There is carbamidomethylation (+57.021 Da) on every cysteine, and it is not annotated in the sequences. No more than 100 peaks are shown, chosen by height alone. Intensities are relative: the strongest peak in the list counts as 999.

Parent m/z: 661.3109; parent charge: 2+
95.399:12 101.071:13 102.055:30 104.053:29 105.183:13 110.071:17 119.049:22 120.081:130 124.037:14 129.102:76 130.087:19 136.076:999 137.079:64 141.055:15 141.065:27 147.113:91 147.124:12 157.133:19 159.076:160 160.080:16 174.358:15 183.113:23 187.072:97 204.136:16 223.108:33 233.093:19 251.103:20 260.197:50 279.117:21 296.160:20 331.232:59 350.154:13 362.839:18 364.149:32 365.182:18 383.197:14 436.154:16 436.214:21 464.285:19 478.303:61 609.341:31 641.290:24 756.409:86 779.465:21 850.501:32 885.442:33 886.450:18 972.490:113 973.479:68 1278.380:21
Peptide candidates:
1. DAYSEFMFALK, 0.99
Chemical formula: C62H88N12O18S
Calculated mass: 1320.6060 Da
Precursor mass error: +0.9 ppm
Intensity explained: 82%
Fragment assignments: immonium E = 102.055, immonium M = 104.053, immonium F = 120.081, y(1)-H2O = 129.102, y(1)-NH3 = 130.087, immonium Y = 136.076, immonium Y iso1 = 137.079, y(1) = 147.113, a(2) = 159.076, a(2) iso1 = 160.080, b(2) = 187.072, internal YS-CO = 223.108, internal YS-H2O = 233.093, internal YS = 251.103, y(2) = 260.197, internal FM = 279.117, y(3) = 331.232, internal MFA = 350.154, internal SEF = 364.149, y(4) = 478.303, y(5) = 609.341, y(6) = 756.409, y(7) = 885.442, y(7) iso1 = 886.450, y(8) = 972.490

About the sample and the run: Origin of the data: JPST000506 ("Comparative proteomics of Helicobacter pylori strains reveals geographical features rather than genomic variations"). Sample details: organism: Helicobacter pylori. Enzyme used for proteolysis: trypsin.